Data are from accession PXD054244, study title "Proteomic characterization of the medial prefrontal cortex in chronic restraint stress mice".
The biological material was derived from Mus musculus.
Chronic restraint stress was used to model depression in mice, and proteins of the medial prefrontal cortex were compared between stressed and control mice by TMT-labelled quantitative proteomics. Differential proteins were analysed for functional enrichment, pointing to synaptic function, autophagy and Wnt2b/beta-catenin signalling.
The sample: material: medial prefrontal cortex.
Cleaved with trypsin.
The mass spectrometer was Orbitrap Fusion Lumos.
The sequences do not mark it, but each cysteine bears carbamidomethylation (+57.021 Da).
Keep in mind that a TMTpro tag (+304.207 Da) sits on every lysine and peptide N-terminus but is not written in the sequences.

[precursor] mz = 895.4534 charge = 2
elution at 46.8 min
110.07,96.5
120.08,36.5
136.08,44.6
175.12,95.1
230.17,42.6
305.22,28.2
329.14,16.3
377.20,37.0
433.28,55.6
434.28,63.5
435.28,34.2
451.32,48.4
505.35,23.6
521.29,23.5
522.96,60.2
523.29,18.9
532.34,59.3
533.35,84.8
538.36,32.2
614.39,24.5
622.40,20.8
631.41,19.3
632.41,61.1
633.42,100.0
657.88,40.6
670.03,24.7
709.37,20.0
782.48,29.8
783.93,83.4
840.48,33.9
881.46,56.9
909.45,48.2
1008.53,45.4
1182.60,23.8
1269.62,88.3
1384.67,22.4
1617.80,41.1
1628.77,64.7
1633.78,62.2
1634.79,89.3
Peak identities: 175.12: y1 +R; 377.20: y3 +AM; 881.46: y7; 1182.60: y10 +TAE; 1269.62: y11 +S; 521.29: b2 +TD; 709.37: b4 +ST; 909.45: b6 +AE; 1008.53: b7 +V; 136.08: Imm-Y; 305.22: cleaved tag
Likeliest peptide: TDSTAEVIYEAMR [near certain]
Modifications: only the fixed ones
Chemical formula: C70[13C]7H125N17[15N]2O27S
Monoisotopic mass: 1788.8889 Da
Precursor error: +1.9 ppm
Bonds covered: 7 of 12
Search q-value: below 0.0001
Protein: DCC-interacting protein 13-beta (Appl2, Q8K3G9)
Protein's organism: Mus musculus
Neutral mass: 1788.892 Da